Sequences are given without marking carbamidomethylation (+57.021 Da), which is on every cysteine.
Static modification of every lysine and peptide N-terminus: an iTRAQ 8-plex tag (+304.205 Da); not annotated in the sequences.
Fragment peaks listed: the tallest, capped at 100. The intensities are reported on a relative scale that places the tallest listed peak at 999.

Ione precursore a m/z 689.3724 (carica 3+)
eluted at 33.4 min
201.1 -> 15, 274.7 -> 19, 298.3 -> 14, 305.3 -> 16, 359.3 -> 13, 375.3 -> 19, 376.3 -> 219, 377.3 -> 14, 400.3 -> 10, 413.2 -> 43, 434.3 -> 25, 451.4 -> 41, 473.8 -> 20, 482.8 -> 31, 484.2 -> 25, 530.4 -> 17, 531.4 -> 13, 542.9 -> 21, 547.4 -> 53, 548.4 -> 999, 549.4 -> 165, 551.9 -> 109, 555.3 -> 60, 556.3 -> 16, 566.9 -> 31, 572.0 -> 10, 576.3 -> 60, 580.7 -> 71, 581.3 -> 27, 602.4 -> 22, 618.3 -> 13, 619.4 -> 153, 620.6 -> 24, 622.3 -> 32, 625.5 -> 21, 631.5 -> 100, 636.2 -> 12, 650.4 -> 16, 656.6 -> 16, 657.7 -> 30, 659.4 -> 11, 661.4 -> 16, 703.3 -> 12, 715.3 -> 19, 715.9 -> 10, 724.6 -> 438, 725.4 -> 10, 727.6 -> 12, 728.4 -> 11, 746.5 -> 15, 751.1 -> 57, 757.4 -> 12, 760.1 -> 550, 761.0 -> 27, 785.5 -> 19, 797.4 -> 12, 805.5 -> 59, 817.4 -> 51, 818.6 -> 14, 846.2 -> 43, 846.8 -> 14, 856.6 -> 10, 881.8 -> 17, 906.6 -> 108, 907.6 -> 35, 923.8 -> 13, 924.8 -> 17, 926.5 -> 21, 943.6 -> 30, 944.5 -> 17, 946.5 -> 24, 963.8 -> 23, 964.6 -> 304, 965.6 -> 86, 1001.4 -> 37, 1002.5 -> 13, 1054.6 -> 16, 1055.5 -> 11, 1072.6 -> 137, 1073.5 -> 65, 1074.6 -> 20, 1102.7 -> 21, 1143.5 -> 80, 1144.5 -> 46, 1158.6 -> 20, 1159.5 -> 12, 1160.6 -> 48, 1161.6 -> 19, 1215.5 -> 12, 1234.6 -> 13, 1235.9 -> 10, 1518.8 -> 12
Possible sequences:
#1 APEGSAM(ox)PVTDAAPK, 99%
Modified residues: oxidation on M7
Precursor error: -1.0 ppm
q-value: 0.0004
Measured neutral mass: 2065.095 Da
Matched peaks: b1 (376.3), b1 isotope (377.3), y1-17 (434.3), y1 (451.4), b7(2+) (482.8), y8-18(2+) (542.9), y2 (548.4), y2 isotope (549.4), y8(2+) (551.9), y3 (619.4), y3 isotope (620.6), b10-18(2+) (622.3), y9(2+) (625.5), b10(2+) (631.5), b12(2+) (724.6), b13-18(2+) (751.1), b13(2+) (760.1), y5 (805.5), b6 (817.4), b6 isotope (818.6), y14(2+) (846.2), y6 (906.6), y6 isotope (907.6), b7-18 (946.5), b7 (964.6), b7 isotope (965.6), y8 (1102.7), b9 (1160.6), b9 isotope (1161.6), b13 (1518.8)

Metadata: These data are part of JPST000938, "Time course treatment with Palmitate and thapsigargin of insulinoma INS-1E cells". Sample source (organism): Rattus rattus. Experimental condition: material: INS-1E insulinoma cells; strain: INS-1E. For digestion, trypsin was used. Recorded with CID fragmentation (instrument: LTQ Orbitrap Velos). Fragment tolerance: 0.5 m/z.